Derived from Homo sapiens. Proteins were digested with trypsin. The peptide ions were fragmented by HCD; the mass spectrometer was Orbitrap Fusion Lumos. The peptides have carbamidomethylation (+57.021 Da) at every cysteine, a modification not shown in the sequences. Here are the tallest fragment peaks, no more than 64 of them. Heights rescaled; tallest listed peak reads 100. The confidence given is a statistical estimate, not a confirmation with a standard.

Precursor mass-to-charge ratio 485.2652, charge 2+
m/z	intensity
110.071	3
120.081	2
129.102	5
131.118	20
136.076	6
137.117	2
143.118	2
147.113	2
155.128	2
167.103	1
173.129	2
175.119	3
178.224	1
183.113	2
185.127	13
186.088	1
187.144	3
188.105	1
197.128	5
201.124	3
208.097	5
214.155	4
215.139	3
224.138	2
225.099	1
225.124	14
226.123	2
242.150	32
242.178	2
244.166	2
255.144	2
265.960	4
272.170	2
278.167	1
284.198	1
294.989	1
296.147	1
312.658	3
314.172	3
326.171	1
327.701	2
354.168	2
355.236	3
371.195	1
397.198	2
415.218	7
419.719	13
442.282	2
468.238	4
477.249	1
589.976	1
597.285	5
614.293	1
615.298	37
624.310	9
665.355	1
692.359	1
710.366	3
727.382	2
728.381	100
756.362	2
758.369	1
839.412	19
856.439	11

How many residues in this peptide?
8 amino acid residues.

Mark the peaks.
185.127 y1 +R[Label:13C(6)15N(4)], 314.172 y2 +E, 415.218 y3 +T, 615.298 y5 +EA, 728.381 y6 +L, 856.439 y7 +Q, 242.150 b2 +LQ, 355.236 b3 +L, 597.285 y5-H2O, 710.366 y6-H2O, 839.412 y7-NH3, 419.719 y7-H2O++, 224.138 b2-H2O, 225.124 b2-NH3, 214.155 a2, 371.195 internal QLE

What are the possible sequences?
LQLEATER[Label:13C(6)15N(4)]
Assignment confidence: confident